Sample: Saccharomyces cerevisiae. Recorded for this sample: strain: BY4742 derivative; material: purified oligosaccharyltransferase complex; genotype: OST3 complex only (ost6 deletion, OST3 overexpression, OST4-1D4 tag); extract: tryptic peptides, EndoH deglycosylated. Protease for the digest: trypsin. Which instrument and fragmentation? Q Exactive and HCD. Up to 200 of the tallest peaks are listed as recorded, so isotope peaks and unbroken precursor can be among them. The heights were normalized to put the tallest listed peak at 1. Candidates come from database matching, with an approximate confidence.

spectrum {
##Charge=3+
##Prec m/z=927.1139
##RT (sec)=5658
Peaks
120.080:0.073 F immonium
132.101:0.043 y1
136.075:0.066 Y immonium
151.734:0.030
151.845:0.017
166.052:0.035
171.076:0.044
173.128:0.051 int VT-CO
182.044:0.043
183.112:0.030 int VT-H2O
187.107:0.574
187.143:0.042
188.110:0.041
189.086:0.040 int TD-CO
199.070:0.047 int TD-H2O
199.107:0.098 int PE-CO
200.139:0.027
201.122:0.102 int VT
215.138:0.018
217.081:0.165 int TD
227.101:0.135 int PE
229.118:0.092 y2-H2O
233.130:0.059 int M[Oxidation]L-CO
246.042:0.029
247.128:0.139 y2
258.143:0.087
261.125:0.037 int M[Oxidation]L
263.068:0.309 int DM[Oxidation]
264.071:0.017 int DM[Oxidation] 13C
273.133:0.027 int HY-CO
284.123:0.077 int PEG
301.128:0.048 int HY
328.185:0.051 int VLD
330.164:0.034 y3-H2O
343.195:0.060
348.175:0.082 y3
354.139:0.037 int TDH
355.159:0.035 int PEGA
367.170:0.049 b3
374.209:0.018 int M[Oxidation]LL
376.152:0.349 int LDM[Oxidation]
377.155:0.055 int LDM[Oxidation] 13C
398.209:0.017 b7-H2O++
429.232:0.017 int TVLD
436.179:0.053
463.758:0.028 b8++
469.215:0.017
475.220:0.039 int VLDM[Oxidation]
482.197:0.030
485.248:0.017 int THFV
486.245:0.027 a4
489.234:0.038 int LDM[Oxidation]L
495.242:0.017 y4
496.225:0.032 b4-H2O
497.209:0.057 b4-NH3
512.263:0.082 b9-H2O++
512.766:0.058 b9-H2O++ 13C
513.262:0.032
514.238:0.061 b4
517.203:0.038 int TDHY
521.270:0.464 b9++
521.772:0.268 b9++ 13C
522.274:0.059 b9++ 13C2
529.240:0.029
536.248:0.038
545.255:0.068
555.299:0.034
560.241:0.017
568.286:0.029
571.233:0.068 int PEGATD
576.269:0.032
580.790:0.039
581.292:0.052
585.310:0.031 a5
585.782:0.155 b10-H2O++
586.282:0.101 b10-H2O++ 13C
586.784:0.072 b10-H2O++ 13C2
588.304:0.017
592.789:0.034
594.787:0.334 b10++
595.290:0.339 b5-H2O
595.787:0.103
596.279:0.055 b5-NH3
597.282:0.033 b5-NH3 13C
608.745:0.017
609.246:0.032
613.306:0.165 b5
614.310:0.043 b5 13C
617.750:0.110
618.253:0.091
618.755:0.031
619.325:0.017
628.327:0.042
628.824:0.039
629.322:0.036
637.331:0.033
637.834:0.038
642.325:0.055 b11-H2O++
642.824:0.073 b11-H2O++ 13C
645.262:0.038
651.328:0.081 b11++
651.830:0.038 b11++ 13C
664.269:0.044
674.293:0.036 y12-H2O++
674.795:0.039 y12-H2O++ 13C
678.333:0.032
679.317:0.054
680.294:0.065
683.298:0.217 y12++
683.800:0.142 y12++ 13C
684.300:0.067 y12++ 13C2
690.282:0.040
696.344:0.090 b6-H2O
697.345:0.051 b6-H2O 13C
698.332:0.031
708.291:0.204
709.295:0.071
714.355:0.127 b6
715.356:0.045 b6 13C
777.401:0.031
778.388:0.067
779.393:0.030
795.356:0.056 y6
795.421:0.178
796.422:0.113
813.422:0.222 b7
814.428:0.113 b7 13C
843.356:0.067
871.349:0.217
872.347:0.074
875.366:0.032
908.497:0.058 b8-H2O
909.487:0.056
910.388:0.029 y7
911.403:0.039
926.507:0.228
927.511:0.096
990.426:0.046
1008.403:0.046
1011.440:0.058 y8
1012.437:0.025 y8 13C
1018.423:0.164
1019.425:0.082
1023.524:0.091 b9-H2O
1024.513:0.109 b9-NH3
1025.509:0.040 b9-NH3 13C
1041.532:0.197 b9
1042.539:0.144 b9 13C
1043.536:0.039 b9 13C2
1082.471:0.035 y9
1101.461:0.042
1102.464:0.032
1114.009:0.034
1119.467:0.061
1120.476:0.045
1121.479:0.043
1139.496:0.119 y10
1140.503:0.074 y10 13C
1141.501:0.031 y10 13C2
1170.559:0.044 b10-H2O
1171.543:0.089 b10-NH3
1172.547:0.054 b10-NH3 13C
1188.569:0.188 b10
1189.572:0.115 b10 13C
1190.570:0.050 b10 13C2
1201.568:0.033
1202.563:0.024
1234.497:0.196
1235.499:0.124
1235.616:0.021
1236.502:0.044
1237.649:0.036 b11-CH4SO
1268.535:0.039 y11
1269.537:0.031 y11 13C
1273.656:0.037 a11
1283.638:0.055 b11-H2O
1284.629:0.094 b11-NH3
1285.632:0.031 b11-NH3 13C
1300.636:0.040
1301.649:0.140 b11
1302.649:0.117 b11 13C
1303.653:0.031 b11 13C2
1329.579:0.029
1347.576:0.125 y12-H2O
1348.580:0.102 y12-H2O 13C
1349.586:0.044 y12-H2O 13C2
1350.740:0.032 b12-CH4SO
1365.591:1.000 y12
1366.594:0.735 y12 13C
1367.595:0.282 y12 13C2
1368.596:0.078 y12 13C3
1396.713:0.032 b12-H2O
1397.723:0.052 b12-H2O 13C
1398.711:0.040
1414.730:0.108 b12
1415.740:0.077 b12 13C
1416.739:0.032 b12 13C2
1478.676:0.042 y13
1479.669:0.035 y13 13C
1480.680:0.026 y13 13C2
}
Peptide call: QTHFVTVLDM[Oxidation]LLPEGATDHYFTDL [0.99]
Elemental formula: C126H187N29O40S; Monoisotopic mass: 2778.3211 Da; Mass error: -0.4 ppm; Bonds covered: 20 of 23; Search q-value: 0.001; Protein match: Dolichyl-diphosphooligosaccharide--protein glycosyltransferase subunit 1 (OST1, P41543); Species: Saccharomyces cerevisiae